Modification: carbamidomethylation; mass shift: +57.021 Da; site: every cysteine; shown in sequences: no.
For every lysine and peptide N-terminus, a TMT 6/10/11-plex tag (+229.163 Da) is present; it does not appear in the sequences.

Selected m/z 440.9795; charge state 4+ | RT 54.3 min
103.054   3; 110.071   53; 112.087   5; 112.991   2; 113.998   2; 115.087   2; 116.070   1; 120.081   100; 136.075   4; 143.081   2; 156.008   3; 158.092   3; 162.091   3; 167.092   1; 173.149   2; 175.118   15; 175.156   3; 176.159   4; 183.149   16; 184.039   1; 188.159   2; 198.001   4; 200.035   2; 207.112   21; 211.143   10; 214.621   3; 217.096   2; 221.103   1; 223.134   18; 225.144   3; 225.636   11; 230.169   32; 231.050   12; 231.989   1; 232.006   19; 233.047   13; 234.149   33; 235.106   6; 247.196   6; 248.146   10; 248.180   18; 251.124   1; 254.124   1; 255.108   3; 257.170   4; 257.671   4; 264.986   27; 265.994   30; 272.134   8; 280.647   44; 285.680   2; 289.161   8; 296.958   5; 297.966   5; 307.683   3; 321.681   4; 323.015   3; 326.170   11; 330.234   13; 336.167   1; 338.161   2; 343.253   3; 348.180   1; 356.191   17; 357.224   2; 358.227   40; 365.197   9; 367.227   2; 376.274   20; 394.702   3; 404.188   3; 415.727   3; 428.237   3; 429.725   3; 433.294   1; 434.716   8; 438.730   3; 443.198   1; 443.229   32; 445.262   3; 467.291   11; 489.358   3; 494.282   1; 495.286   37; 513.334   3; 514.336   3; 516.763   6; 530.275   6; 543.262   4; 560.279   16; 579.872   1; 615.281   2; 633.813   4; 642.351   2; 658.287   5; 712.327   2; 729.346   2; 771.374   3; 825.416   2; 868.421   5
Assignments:
| m/z | ion |
|---|---|
| 175.118 | y(1) |
| 289.161 | y(2) |
| 445.262 | y(3) |
| 223.134 | y(3)++ |
| 280.647 | y(4)++ |
| 338.161 | y(5)++ |
| 394.702 | y(6)++ |
| 443.229 | y(7)++ |
| 516.763 | y(8)++ |
| 633.813 | y(10)++ |
| 358.227 | b(1) |
| 495.286 | b(2) |
| 248.146 | b(2)++ |
| 642.351 | b(3) |
| 321.681 | b(3)++ |
| 365.197 | b(4)++ |
| 438.730 | b(5)++ |
| 158.092 | y(1)-NH3 |
| 272.134 | y(2)-NH3 |
| 428.237 | y(3)-NH3 |
| 214.621 | y(3)-NH3++ |
| 543.262 | y(4)-NH3 |
| 658.287 | y(5)-NH3 |
| 771.374 | y(6)-NH3 |
| 868.421 | y(7)-NH3 |
| 434.716 | y(7)-NH3++ |
| 356.191 | b(4)-H2O++ |
| 429.725 | b(5)-H2O++ |
| 330.234 | a(1) |
| 467.291 | a(2) |
| 183.149 | internal PL-CO |
| 207.112 | internal FS-CO |
| 211.143 | internal PL |
| 217.096 | internal FS-H2O |
| 235.106 | internal FS |
| 326.170 | internal PLD |
| 110.071 | H immonium |
| 112.087 | R-NH3 immonium |
| 120.081 | F immonium |
| 230.169 | whole tag |
Proposed peptide: QHFSFPLDDRNR
Reliability: 99%
Modified residues: only the fixed ones
Elemental formula: C75[13C]4H118N23[15N]O22
Monoisotopic mass: 1759.8957 Da
Error: -3.9 ppm
Matched intensity: 64%
Bond coverage: 11 of 11
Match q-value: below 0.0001
Species: Mus musculus
Stretches of unproven order: none

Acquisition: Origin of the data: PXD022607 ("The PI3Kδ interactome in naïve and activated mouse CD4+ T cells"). The sample was prepared from Mus musculus. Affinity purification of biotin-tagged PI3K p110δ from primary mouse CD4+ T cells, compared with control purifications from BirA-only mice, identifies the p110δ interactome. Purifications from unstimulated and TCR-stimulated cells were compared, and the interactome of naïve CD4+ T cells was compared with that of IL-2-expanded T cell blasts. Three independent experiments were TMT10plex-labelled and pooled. Sample conditions: material: CD4+ T cell blasts; extract: streptavidin affinity purification; mixed: p110δ-AviTag vs control pull-down, unstimulated vs TCR-stimulated. The protease here was trypsin. Acquired on Q Exactive Plus with HCD.